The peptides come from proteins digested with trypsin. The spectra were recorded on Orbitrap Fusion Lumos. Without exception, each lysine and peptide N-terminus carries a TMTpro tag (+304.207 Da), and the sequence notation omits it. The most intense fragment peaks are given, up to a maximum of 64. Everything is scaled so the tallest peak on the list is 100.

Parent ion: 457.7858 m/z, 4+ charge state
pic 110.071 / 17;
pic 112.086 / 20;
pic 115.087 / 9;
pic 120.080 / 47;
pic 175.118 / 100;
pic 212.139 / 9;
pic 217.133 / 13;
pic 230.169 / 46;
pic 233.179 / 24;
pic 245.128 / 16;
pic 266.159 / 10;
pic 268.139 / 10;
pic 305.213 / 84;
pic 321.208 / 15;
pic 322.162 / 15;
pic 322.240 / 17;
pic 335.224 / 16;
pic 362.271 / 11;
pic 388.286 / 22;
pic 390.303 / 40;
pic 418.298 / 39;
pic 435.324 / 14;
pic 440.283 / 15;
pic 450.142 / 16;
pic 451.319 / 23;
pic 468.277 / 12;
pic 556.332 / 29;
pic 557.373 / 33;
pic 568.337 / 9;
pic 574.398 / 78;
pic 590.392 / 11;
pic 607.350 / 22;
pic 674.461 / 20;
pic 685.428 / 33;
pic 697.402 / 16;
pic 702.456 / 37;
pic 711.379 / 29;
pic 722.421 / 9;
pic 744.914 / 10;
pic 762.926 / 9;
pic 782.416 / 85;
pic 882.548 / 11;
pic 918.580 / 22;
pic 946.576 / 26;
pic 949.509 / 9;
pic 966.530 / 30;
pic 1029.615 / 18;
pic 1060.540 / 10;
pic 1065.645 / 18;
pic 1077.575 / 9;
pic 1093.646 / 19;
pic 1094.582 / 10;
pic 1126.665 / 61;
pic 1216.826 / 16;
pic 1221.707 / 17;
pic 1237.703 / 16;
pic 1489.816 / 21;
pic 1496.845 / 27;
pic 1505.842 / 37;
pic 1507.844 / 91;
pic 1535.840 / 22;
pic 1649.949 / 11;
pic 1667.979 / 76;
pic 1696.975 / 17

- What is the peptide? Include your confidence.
  LRQPFFQKR
Confidence in the match: very strong

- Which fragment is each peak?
  y1 at 175.118 | y4 at 882.548 | y5 at 1029.615 | y6 at 1126.665 | b1 at 418.298 | b2 at 574.398 | b3 at 702.456 | b5 at 946.576 | b6 at 1093.646 | b7 at 1221.707 | y2-NH3 at 590.392 | y7-NH3 at 1237.703 | y8-NH3^2+ at 697.402 | b2-NH3 at 557.373 | b3-NH3 at 685.428 | a1 at 390.303 | a3 at 674.461 | a5 at 918.580 | a6 at 1065.645 | imm(R-NH3) at 112.086 | imm(F) at 120.080 | whole tag at 305.213

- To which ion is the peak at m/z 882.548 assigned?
  Peak m/z 882.548 -> y4: the last 4 residues (FQKR), charge 1+.